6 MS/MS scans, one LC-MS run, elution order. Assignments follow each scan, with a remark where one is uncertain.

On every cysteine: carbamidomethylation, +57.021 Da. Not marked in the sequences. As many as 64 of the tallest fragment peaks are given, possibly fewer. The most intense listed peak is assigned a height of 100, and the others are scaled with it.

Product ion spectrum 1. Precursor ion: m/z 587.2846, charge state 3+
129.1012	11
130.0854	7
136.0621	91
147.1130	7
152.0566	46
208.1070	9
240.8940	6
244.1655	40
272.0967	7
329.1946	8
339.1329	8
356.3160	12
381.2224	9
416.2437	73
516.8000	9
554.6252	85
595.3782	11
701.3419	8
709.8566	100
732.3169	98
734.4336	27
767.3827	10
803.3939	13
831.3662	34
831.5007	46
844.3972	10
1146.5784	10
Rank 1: unknown

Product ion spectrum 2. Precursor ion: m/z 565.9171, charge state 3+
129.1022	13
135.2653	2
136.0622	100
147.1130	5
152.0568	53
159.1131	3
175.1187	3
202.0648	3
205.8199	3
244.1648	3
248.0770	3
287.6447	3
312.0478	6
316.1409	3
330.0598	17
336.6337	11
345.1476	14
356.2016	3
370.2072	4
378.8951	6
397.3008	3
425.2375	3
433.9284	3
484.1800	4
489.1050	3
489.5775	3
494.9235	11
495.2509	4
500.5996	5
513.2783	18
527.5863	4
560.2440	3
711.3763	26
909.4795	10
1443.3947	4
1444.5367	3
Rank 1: unassigned

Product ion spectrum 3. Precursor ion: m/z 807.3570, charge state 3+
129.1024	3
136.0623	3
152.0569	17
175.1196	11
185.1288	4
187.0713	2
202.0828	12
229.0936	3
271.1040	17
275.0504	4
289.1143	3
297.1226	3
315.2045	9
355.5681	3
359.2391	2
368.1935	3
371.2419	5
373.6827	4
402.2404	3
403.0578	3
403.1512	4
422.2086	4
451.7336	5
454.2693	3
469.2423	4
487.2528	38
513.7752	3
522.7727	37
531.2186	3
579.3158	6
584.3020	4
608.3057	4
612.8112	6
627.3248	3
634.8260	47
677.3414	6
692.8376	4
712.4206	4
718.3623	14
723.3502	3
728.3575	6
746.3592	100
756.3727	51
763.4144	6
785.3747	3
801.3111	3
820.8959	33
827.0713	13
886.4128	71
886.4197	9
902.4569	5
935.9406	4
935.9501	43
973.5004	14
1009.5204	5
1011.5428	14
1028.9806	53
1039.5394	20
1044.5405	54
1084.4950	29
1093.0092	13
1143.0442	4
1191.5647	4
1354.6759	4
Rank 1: KSVSTSSPAGAAIAS(ph)TSGASNNSSSN - speculative; else KSVSTSSPAGAAIASTSGASNNSSS(ph)N - speculative; else KSVSTSSPAGAAIASTSGASNNSS(ph)SN - speculative; else KSVSTSSPAGAAIASTS(ph)GASNNSSSN - speculative
Too few site-determining ions to place the modification firmly.
Explained peaks, taking the likeliest candidate: y2-H2O = 202.08, y3-H2O = 289.11, b3 = 315.20, internal PAGAA = 368.19, b4 = 402.24, b10++ = 451.73, b11++ = 487.25, b12-H2O++ = 513.78, b12++ = 522.77, b13++ = 579.32, b7 = 677.34, b18++ = 820.90, b10 = 902.46, b11 = 973.50, b12 = 1044.54

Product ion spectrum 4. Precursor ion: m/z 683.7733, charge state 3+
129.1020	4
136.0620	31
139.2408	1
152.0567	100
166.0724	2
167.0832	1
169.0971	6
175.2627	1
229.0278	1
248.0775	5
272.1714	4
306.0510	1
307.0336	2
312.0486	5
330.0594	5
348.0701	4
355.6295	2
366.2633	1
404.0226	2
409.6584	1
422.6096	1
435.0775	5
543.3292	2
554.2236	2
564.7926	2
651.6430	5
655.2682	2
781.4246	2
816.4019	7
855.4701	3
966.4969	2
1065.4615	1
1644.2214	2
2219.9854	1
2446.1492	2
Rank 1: no reliable match

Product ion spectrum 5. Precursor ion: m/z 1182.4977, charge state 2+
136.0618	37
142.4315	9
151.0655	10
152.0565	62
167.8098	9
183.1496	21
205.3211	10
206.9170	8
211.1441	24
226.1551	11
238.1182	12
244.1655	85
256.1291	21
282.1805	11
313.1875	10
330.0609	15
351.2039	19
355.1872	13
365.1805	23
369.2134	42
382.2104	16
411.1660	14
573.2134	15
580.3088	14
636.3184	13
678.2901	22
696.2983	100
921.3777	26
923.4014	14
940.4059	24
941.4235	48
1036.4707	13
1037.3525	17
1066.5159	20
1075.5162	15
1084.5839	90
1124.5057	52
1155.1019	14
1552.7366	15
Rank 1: LPASPSGSEDLSSVSSS(ph)PTSS(ph)PK - tentative; else LPASPSGSEDLSSVS(ph)SSPTSS(ph)PK - speculative; else LPASPSGSEDLSSVSS(ph)SPTSS(ph)PK - speculative
Too few site-determining ions to place the modification firmly.
Explained peaks, taking the likeliest candidate: a2 = 183.15, b2 = 211.14, y2-H2O = 226.16, internal PAS-H2O = 238.12, y2 = 244.17, internal PAS = 256.13, b3 = 282.18, y3-H3PO4 = 313.19, b4-H2O = 351.20, b4 = 369.21, y3 = 411.17, internal PSGSED = 573.21, y6-H2O = 678.29, y6 = 696.30, b10-H2O = 923.40, b10 = 941.42, y9 = 1037.35

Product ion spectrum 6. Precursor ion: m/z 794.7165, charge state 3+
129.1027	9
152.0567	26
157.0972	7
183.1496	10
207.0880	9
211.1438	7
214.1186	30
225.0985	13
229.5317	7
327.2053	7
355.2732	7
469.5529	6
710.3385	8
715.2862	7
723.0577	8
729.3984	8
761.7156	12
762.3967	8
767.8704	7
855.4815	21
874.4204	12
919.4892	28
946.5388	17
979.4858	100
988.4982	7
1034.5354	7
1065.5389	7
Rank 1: KLIDSLEWMDDGLVNDIT(ph)PK - tentative
Explained peaks: y1-H2O = 129.10, y3-H3PO4 = 327.21, b3 = 355.27, y8 = 979.49

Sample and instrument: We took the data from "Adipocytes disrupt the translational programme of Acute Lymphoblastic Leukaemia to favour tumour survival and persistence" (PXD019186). The sample was obtained from Homo sapiens. Experimental condition: strain: Nalm-6; material: leukaemia cells isolated from co-culture; health: acute lymphoblastic leukaemia; medium: RPMI 1640 with 10% FBS; extract: phosphopeptides (TiO2 enrichment). Digestion enzyme: trypsin. The mass spectrometer was Q Exactive.